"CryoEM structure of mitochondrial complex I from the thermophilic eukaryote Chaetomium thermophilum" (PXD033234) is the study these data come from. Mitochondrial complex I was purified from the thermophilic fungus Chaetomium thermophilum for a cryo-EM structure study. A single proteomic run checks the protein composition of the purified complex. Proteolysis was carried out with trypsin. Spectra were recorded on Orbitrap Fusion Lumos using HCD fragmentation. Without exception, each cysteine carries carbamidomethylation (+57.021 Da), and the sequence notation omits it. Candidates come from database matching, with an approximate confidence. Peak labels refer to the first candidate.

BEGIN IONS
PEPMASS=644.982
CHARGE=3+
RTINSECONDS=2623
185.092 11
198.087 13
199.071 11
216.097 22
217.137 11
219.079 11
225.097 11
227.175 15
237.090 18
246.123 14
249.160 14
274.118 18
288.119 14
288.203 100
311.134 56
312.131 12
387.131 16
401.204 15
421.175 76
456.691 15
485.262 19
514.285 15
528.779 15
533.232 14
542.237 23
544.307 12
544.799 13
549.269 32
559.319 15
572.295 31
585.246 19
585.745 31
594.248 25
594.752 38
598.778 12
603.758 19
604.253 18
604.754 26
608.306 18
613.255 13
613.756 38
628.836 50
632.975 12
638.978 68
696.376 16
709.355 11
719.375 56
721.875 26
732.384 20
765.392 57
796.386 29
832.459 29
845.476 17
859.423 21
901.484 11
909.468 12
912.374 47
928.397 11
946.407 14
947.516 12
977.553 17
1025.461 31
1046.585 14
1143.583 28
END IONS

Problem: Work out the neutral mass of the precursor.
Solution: It is 1931.924 Da, since (m/z − 1.00728) × 3 gives that value.

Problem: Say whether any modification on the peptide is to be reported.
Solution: Modifications to report: none.

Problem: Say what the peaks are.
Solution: 237.090 is y2; 421.175 is y4; 549.269 is y5; 719.375 is y7; 832.459 is y8; 485.262 is y9²⁺; 528.779 is y10²⁺; 1143.583 is y11; 572.295 is y11²⁺; 628.836 is y12²⁺; 721.875 is y13²⁺; 765.392 is y14²⁺; 859.423 is y16²⁺; 216.097 is b2; 219.079 is y2-H2O; 198.087 is b2-H2O; 199.071 is b2-NH3; 387.131 is b4-NH3; 946.407 is b9-H2O; 542.237 is b10-H2O²⁺; 598.778 is b11-H2O²⁺; 638.978 is precursor-H2O³⁺; 185.092 is internal PS; 225.097 is internal SH; 246.123 is internal SW-CO; 274.118 is internal SW; 312.131 is internal SSH

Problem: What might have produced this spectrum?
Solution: QSGMSWLSSHLGLKPSSM [0.99]

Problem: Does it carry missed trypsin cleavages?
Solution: None present.

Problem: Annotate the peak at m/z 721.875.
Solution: That peak, m/z 721.875, is y13²⁺: the last 13 residues (WLSSHLGLKPSSM), charge 2+.